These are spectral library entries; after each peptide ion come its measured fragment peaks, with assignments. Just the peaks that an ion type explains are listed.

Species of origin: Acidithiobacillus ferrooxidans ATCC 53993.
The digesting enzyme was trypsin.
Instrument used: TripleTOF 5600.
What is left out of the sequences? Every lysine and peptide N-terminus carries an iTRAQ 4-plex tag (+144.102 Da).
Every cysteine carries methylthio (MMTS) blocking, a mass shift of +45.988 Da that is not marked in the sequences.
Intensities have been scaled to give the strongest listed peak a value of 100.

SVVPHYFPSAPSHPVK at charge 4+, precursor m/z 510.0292
232.146 30 b1
291.217 100 y1
303.214 19 a2
331.215 51 b2
390.285 31 y2
402.279 27 a3
430.277 92 b3
487.331 83 y3
527.327 40 b4
664.396 19 b5
827.459 19 b6
P(correct): 99%